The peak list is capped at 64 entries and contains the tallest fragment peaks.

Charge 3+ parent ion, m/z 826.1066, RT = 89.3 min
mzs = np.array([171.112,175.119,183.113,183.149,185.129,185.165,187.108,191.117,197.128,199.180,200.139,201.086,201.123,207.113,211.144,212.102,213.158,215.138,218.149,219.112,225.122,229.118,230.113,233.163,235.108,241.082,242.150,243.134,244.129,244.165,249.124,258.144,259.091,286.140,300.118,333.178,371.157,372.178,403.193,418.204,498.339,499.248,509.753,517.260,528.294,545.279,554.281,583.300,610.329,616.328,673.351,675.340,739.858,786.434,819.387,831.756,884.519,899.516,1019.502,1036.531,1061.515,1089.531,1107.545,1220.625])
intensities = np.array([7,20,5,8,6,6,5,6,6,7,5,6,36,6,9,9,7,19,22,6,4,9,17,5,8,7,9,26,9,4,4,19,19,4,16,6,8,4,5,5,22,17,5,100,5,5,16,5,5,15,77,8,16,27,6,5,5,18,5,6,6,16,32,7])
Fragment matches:
y2	218.15
y3	333.18
y5	517.26
y6	616.33
y7	673.35
y8	786.43
y9	899.52
b2	243.13
b11	1107.55
b11++	554.28
b12	1220.63
b13++	675.34
b14++	739.86
y2-H2O	200.14
y2-NH3	201.12
y5-H2O	499.25
b2-H2O	225.12
b10-H2O++	509.75
b11-H2O	1089.53
a2	215.14
internal-LG	171.11
internal-AL	185.13
internal-VI-CO	185.17
internal-AF-CO	191.12
internal-VP	197.13
internal-VI	213.16
internal-AF	219.11
internal-EV	229.12
internal-EE-H2O	241.08
internal-EE	259.09
internal-LGD	286.14
internal-PSD	300.12
internal-PSDA	371.16
internal-LEE	372.18
Best hit: ELGDFKGAAFALEEVILGVPSDAK, firm, 99%
Modified residues: none
Calculated monoisotopic mass: 2475.2897 Da
Mass error: +3.3 ppm
Intensity explained: 72%
Cleavages seen: 12 of 23
Species: Phaeodactylum tricornutum
Precursor neutral mass: 2475.298 Da

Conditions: Organism of origin: Phaeodactylum tricornutum. Protein digestion was performed with trypsin. For these measurements the instrument was Q Exactive Plus.